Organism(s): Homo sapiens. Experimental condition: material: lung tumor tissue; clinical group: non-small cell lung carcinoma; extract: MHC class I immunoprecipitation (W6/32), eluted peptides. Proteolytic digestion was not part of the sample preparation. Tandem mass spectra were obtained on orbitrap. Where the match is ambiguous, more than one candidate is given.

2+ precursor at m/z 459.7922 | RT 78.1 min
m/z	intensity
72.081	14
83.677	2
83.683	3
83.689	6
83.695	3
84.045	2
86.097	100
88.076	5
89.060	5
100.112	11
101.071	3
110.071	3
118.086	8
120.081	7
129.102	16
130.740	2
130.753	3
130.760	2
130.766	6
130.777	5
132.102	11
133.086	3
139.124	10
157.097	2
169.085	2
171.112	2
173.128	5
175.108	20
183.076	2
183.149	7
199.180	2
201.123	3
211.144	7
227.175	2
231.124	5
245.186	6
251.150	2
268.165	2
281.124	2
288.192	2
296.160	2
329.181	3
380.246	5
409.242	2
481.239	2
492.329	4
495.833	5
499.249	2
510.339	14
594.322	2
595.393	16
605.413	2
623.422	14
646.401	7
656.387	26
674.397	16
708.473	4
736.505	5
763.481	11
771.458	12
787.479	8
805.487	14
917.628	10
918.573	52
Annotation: 132.102 y1 +L, 245.186 y2 +L, 510.339 y4 +KH, 623.422 y5 +L, 736.505 y6 +L, 183.076 b2 +[Gln->pyro-Glu]-QA, 296.160 b3 +L, 409.242 b4 +L, 674.397 b6 +KH, 787.479 b7 +L, 227.175 y2-H2O, 492.329 y4-H2O, 656.387 b6-H2O, 84.045 a1, 268.165 a3, 646.401 a6, 918.573 parent, 86.097 L/I immonium, 101.071 Q immonium, 110.071 H immonium
Peptide call: [Gln->pyro-Glu]-QALLKHLL - 0.85; [Gln->pyro-Glu]-QAIIKHLL - 0.05; [Gln->pyro-Glu]-QAILKHLL - 0.05
These differ only by I and L, which have the same mass.
Modifications: cyclisation to pyroglutamate on the N-terminus
Chemical formula: C44H75N11O10
Monoisotopic mass: 917.5698 Da
Bonds covered: 5 of 7
Stretches of unproven order: Q1-A2, K5-H6